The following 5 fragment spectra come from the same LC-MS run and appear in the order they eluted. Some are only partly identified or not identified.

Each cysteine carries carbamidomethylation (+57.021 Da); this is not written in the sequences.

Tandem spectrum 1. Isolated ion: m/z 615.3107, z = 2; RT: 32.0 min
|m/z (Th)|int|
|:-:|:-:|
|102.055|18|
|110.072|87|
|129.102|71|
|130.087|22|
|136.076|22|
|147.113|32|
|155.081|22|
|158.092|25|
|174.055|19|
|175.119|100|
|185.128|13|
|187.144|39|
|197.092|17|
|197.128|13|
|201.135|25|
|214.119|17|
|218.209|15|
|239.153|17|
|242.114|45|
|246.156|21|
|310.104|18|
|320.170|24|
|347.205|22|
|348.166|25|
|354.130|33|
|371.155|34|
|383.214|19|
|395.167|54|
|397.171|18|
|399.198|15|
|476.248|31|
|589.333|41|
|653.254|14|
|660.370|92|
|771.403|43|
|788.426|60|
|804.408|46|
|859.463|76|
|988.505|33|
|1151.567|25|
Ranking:
- [Delta:H(2)C(2)]-TNEAQAIETAR	likely, 65%
Matched peaks: 175.119 [y1 +R]; 246.156 [y2 +A]; 347.205 [y3 +T]; 476.248 [y4 +E]; 589.333 [y5 +I]; 660.370 [y6 +A]; 788.426 [y7 +Q]; 859.463 [y8 +A]; 988.505 [y9 +E]; 242.114 [b2 +[Delta:H(2)C(2)]-TN]; 371.155 [b3 +E]; 158.092 [y1-NH3]; 771.403 [y7-NH3]; 354.130 [b3-NH3]; 214.119 [a2]; 185.128 [internal AI]; 102.055 [imm(E)]

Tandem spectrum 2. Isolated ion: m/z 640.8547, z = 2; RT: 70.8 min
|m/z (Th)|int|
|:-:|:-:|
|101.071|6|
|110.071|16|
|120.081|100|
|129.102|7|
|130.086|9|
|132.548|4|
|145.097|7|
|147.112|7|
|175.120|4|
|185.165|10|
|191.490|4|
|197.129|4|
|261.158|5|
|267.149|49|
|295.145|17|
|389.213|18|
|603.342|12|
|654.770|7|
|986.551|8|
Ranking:
- FFVNGLTLGGQK	probable, 85%
Modified residues: none
From protein: Profilin-1 (Pfn1, P62962)
Organism: Mus musculus
Cleavage: one end was not made by the enzyme
Matched peaks: 147.112 [y1 +K]; 389.213 [y4 +GGQ]; 603.342 [y6 +TL]; 986.551 [y10]; 295.145 [b2 +FF]; 129.102 [y1-H2O]; 130.086 [y1-NH3]; 267.149 [a2]; 101.071 [imm(Q)]; 120.081 [imm(F)]

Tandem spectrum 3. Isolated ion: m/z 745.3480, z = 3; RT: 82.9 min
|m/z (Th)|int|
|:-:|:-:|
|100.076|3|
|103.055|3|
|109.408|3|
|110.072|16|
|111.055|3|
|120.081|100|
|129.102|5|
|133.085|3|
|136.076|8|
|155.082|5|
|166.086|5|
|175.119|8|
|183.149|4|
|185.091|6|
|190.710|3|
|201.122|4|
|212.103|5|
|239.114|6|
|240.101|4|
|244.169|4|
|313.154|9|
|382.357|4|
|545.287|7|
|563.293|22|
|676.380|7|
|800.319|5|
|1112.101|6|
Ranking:
- HTGPGILSM[Oxidation]ANAGPNTNGSQFF	possible, 60%
Matched peaks: 166.086 [y1 +F]; 313.154 [y2 +F]; 239.114 [b2 +HT]; 563.293 [b6]; 676.380 [b7 +L]; 111.055 [b2-H2O^2+]; 545.287 [b6-H2O]; 155.082 [internal GP]; 201.122 [internal LS]; 212.103 [internal PN]; 110.072 [imm(H)]; 120.081 [imm(F)]

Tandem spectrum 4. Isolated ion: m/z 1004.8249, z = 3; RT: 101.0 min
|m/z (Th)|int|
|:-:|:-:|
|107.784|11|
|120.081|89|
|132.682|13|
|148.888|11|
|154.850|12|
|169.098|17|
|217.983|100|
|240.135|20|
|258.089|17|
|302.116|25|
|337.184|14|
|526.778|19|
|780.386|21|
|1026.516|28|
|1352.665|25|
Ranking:
- AAPAPAAGPGQMSFTFASPTQVFFDSANVK	possible, 60%
Matched peaks: 780.386 [y7]; 1026.516 [y9 +VF]; 1352.665 [y12 +PTQ]; 240.135 [b3 +AAP]; 169.098 [internal AP]; 120.081 [imm(F)]

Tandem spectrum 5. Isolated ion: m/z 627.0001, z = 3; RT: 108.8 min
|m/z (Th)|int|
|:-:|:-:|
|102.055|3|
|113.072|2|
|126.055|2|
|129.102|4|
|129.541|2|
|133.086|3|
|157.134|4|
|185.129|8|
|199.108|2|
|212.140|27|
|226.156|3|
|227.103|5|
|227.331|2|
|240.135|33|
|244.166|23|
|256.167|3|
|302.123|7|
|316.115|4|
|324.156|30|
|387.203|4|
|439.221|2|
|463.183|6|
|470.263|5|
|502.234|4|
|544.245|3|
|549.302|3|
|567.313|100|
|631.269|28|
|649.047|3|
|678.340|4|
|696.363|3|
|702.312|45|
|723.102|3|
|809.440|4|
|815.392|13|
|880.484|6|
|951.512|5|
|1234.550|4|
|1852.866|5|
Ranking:
- [Delta:H(2)C(2)]-NVFDEAILAALEPPEPK	probable, 90%
Modified residues: an acetaldehyde adduct on the N-terminus
From protein: Cell division control protein 42 homolog (Cdc42, P60766)
Organism: Mus musculus
Matched peaks: 244.166 [y2 +PK]; 470.263 [y4 +PE]; 567.313 [y5 +P]; 696.363 [y6 +E]; 809.440 [y7 +L]; 880.484 [y8 +A]; 951.512 [y9 +A]; 240.135 [b2 +[Delta:H(2)C(2)]-NV]; 387.203 [b3 +F]; 502.234 [b4 +D]; 631.269 [b5 +E]; 702.312 [b6 +A]; 815.392 [b7 +I]; 129.102 [y1-H2O]; 226.156 [y2-H2O]; 549.302 [y5-H2O]; 678.340 [y6-H2O]; 113.072 [a1]; 212.140 [a2]; 157.134 [internal AI-CO]; 185.129 [internal AI]; 199.108 [internal EP-CO]; 227.103 [internal EP]; 256.167 [internal LAA]; 316.115 [internal DEA]; 324.156 [internal EPP]; 463.183 [internal FDEA]; 102.055 [imm(E)]

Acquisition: The sample was sourced from Mus musculus. Experimental condition: extract: total cell lysate, 1D gel bands. Digestion protease: trypsin. Instrument of acquisition: Q Exactive.